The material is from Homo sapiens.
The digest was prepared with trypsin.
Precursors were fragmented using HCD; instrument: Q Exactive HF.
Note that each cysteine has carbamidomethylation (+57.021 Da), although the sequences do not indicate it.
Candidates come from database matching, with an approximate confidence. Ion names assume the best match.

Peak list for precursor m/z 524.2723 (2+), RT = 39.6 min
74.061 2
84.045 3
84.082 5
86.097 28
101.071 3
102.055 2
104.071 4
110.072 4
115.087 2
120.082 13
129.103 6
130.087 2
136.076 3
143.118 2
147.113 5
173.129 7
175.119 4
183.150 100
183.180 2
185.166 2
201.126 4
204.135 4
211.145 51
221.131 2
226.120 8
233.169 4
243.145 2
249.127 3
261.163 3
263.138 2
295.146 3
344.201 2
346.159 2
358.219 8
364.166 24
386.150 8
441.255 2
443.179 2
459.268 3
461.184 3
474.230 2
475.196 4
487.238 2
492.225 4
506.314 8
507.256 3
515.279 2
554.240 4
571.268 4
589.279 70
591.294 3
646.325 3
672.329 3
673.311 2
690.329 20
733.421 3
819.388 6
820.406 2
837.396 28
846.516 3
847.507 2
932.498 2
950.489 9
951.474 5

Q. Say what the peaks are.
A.
m/z 147.113: y1
m/z 204.135: y2
m/z 364.166: y3
m/z 492.225: y4
m/z 589.279: y5
m/z 295.146: y5^2
m/z 690.329: y6
m/z 837.396: y7
m/z 950.489: y8
m/z 211.145: b2
m/z 358.219: b3
m/z 459.268: b4
m/z 129.103: y1-18
m/z 130.087: y1-17
m/z 346.159: y3-18
m/z 475.196: y4-17
m/z 673.311: y6-17
m/z 819.388: y7-18
m/z 441.255: b4-18
m/z 183.150: a2
m/z 221.131: internal FT-28
m/z 226.120: internal PQ
m/z 249.127: internal FT
m/z 261.163: internal LF
m/z 386.150: internal PQC
m/z 74.061: imm T
m/z 84.045: imm Q-17
m/z 84.082: imm K-17
m/z 86.097: imm L/I
m/z 101.071: imm Q
m/z 120.082: imm F

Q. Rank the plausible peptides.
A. PLFTPQCGK
ID confidence: high, 99%

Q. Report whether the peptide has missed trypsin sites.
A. None.

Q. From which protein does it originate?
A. All-trans-retinol dehydrogenase [NAD(+)] ADH1B (ADH1B, P00325), residues 92 to 100; number of other genes with the same peptide: 1.

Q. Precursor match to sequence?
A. The mass error is +7.8 ppm, as the calculated m/z is 524.2682.

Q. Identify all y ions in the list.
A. y1, y2, y3, y4, y5, y6, y7 and y8.